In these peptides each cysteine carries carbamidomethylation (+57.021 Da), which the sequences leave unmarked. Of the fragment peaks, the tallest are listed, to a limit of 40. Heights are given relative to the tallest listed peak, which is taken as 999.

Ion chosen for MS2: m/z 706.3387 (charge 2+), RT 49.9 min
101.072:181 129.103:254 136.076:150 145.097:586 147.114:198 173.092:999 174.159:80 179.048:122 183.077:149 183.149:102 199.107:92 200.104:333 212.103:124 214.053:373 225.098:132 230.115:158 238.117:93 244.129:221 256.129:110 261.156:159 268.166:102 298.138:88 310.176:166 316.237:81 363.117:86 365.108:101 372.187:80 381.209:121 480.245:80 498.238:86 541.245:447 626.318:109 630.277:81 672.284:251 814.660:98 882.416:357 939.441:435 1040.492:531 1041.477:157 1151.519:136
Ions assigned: 147.114 -> y1 +K, 310.176 -> y2 +Y, 381.209 -> y3 +A, 541.245 -> y4 +C, 672.284 -> y5 +M, 882.416 -> y7 +PL, 939.441 -> y8 +G, 1040.492 -> y9 +T, 173.092 -> b2 +TA, 244.129 -> b3 +A, 372.187 -> b4 +Q, 129.103 -> y1-H2O, 1151.519 -> y10-NH3, 145.097 -> a2, 200.104 -> AQ internal, 212.103 -> QT-H2O internal, 230.115 -> QT internal, 238.117 -> TGP-H2O internal, 256.129 -> TGP internal, 268.166 -> GPL internal, 363.117 -> MCA internal, 101.072 -> imm(Q), 136.076 -> imm(Y)
Best hit: TAAQTGPLMCAYK (prob. 99%)
Modifications: only the fixed ones; Monoisotopic mass: 1410.6636 Da; Precursor mass error: -0.5 ppm; Bond coverage: 10 of 12; Observed mass: 1410.663 Da

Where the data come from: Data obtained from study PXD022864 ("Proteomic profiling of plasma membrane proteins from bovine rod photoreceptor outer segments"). Species listed for the study: Bos taurus and Mus musculus. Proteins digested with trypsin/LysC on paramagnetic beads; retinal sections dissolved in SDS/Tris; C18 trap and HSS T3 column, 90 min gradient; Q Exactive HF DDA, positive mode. The proteins underwent trypsin digestion. Mass spectrometer Q Exactive HF, fragmentation HCD.